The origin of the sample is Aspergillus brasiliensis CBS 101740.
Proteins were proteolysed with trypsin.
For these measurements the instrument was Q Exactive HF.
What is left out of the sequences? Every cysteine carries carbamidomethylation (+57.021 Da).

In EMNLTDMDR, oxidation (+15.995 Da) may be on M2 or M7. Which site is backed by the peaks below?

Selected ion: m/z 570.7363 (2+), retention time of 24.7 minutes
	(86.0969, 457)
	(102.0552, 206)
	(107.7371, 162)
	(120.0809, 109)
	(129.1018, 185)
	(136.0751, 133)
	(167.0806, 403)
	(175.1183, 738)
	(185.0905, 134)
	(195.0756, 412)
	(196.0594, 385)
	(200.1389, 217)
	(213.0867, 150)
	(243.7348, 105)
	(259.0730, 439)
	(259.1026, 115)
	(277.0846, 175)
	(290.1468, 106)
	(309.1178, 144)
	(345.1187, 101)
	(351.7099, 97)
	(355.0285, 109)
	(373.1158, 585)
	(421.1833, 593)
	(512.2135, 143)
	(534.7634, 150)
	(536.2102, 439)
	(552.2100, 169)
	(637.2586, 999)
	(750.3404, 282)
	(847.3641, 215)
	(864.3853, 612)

EM(ox)NLTDMDR, with M2 as the site. M2 fits y3 at 421.1833, y5 at 637.2586 and y7 at 864.3853; the alternative, M7, fails to.

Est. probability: 99%
Matched peaks:
175.1183  y1 +R
290.1468  y2 +D
421.1833  y3 +M
536.2102  y4 +D
637.2586  y5 +T
750.3404  y6 +L
864.3853  y7 +N
277.0846  b2 +EM(ox)
847.3641  y7-NH3
213.0867  b2-CH4SO
259.0730  b2-H2O
373.1158  b3-H2O
102.0552  a1
86.0969  Imm-L/I